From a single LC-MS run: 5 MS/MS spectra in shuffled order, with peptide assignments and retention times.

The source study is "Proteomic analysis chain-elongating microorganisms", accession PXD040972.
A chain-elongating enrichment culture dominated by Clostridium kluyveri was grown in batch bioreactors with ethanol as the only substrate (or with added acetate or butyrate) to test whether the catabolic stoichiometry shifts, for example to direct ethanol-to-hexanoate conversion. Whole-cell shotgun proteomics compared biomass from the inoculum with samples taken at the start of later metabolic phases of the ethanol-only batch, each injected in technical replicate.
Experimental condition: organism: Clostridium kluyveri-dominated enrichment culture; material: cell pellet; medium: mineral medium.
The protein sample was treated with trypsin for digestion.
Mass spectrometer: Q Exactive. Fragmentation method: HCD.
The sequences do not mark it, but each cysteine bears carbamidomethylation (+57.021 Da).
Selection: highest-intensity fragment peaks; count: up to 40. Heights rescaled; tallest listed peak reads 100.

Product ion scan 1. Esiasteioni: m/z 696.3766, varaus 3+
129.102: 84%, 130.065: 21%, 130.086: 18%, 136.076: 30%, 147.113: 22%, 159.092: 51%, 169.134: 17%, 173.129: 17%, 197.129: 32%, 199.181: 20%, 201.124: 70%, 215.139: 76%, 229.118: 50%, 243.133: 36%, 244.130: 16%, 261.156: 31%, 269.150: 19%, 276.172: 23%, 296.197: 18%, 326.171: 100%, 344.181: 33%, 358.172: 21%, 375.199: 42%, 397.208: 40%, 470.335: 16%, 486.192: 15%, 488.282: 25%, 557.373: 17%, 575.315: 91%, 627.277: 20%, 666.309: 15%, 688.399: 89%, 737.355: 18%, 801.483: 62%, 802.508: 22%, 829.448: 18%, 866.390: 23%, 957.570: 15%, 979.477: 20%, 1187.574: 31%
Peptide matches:
#1 VEFKPVEWDGVILSLNNK 99%
Interpreted peaks:
129.102 y1-H2O
130.086 y1-NH3
147.113 y1
159.092 Imm-W
169.134 internal PV-CO
197.129 internal PV
201.124 a2
229.118 b2
244.130 y2-NH3
261.156 y2
276.172 internal FK
326.171 internal PVE
358.172 b3-H2O
375.199 y3
488.282 y4
575.315 y5
627.277 internal PVEWD
688.399 y6
801.483 y7
829.448 b7
957.570 y9
1187.574 b10
Elution time: 109.9 minutes

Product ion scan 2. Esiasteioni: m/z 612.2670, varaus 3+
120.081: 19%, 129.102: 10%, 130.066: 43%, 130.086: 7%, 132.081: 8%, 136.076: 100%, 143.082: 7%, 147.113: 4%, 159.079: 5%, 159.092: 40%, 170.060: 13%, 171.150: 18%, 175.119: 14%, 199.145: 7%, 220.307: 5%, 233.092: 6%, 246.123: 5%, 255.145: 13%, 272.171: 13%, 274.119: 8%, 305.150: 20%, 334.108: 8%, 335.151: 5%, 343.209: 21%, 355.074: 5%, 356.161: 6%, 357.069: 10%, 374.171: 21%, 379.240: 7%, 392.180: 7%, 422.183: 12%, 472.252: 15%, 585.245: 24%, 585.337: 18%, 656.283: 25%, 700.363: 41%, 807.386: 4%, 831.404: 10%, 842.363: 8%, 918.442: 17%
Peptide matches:
#1 VVSWYDNEWAYSCR 99%
Interpreted peaks:
136.076 Imm-Y
159.092 Imm-W
171.150 a2
175.119 y1
199.145 b2
246.123 internal SW-CO
274.119 internal SW
335.151 y2
422.183 y3
472.252 b4
585.245 y4
656.283 y5
842.363 y6
Elution time: 99.1 minutes

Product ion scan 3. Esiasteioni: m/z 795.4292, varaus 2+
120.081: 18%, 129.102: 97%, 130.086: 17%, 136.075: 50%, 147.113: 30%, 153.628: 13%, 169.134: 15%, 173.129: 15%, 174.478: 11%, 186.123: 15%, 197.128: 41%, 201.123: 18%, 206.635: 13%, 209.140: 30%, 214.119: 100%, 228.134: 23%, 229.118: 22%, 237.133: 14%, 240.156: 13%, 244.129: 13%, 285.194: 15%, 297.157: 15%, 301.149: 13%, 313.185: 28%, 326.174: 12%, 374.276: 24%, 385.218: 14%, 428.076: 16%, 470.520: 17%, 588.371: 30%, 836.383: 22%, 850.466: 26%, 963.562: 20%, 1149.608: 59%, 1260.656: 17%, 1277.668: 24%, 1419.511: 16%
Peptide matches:
#1 GGVVQGEIFDVDKVK 99%
Interpreted peaks:
120.081 Imm-F
129.102 y1-H2O
130.086 y1-NH3
147.113 y1
186.123 a3
214.119 b3
228.134 internal VQ
244.129 internal DK
285.194 a4
313.185 b4
374.276 y3
588.371 y5
850.466 y7
1149.608 y10
1260.656 y11-NH3
1277.668 y11
Elution time: 73.3 minutes

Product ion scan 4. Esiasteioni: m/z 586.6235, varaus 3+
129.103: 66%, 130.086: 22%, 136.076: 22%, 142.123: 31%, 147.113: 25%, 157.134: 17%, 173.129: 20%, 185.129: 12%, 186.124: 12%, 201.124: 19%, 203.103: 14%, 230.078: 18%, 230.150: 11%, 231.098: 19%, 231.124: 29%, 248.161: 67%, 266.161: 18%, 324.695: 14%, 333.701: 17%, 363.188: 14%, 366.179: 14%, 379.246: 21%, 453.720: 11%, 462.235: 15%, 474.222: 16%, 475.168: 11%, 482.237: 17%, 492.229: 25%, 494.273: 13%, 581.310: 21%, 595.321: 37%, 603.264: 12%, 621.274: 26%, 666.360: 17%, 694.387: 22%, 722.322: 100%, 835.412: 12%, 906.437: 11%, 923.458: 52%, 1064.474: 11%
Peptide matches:
#1 KHIDSINDITEEDTK 99%
Interpreted peaks:
129.103 y1-H2O
130.086 y1-NH3
147.113 y1
173.129 internal SI-CO
201.124 internal SI
203.103 internal TE-CO
230.078 internal ND
230.150 y2-H2O
231.098 internal TE
248.161 y2
266.161 b2
363.188 y3
366.179 internal HID
379.246 b3
453.720 b8-NH3^2
462.235 b8^2
474.222 y4-H2O
475.168 internal TEED
492.229 y4
494.273 b4
581.310 b5
603.264 y5-H2O
621.274 y5
694.387 b6
722.322 y6
835.412 y7
906.437 b8-NH3
923.458 b8
1064.474 y9
Elution time: 39.5 minutes

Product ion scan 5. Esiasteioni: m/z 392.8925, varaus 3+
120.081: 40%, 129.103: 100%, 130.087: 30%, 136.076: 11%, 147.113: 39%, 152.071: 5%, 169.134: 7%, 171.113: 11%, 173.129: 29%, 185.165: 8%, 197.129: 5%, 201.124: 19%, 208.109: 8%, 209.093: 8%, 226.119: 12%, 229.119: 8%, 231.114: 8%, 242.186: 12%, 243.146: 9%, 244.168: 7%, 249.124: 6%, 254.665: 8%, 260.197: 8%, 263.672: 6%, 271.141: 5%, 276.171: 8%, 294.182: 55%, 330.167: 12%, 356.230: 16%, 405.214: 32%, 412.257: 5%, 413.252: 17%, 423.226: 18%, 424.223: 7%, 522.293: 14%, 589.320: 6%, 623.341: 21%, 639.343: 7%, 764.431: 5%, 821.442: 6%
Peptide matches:
#1 LKNPTTVEFK 99%
Interpreted peaks:
120.081 Imm-F
129.103 y1-H2O
130.087 y1-NH3
147.113 y1
173.129 internal TV-CO
201.124 internal TV
229.119 internal VE
242.186 b2
243.146 internal KN
276.171 y2-H2O
294.182 y2
330.167 internal TVE
356.230 b3
405.214 y3-H2O
423.226 y3
522.293 y4
623.341 y5
821.442 y7
Elution time: 36.6 minutes